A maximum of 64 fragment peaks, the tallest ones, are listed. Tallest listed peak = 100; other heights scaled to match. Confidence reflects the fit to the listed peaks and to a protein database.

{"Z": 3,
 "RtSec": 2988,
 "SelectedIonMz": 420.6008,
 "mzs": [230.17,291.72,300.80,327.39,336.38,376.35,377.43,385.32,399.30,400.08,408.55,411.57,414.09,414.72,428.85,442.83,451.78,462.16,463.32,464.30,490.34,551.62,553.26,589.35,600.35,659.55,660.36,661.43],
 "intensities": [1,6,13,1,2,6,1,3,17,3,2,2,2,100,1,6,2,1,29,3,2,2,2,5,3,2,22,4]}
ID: (tmt)-IFVAHSK(tmt)
Estimated probability: 99%
Also possible: n/a
Modified residues: a TMT 6/10/11-plex tag on the N-terminus and a TMT 6/10/11-plex tag on K7; Molecular formula: C54[13C]8H100N12[15N]2O13; Calculated mass: 1258.7803 Da; Mass error: +0.2 ppm; Matched intensity: 86%; Residues whose order the peaks leave open: I1-V3
Matched peaks: [(414.72, "p-H2O(3+)"), (463.32, "y_2"), (660.36, "b_4"), (399.30, "b_5(2+)"), (300.80, "y_3(2+) or y_6-H2O(3+)"), (442.83, "b_6(2+)"), (376.35, "y_1"), (589.35, "b_3"), (661.43, "b_4 isotope"), (464.30, "y_2 isotope"), (600.35, "y_3"), (377.43, "y_1 isotope")]

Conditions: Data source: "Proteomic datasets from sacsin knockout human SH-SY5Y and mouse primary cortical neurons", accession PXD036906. The material is from Mus musculus. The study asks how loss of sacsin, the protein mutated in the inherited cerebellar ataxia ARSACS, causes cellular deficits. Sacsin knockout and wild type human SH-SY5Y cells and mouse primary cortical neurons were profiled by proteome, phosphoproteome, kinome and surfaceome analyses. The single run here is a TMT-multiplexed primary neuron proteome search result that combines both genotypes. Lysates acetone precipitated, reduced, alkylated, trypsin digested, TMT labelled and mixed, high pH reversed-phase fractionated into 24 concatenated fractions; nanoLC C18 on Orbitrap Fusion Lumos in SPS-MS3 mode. Protein digestion was performed with trypsin. Fragmented by CID. Expect fragment mass errors of up to 0.5 m/z.